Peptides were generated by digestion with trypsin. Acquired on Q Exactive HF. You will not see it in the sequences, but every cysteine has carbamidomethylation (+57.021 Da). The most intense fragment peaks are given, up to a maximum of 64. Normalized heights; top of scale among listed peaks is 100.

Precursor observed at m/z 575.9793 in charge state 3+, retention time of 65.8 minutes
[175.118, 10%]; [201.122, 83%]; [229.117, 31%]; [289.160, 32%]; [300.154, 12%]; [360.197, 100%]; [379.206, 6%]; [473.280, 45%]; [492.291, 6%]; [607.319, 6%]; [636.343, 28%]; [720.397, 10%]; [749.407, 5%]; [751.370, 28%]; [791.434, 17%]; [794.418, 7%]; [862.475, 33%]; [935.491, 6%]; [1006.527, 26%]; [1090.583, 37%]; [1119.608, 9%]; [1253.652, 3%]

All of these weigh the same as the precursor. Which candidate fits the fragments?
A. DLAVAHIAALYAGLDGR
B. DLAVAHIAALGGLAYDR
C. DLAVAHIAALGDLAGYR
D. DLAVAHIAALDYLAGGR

D, i.e. DLAVAHIAALDYLAGGR. Count the b and y ions that match: 12 for A, 12 for B, 12 for C and 18 for D.

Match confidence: 0.99
Fragment ions:
* 175.118 = y1
* 289.160 = y3
* 360.197 = y4
* 473.280 = y5
* 636.343 = y6
* 751.370 = y7
* 935.491 = y9
* 1006.527 = y10
* 1119.608 = y11
* 749.407 = y15^2+
* 229.117 = b2
* 300.154 = b3
* 607.319 = b6
* 720.397 = b7
* 791.434 = b8
* 862.475 = b9
* 1090.583 = b11
* 1253.652 = b12
* 201.122 = a2
* 379.206 = internal-AVAH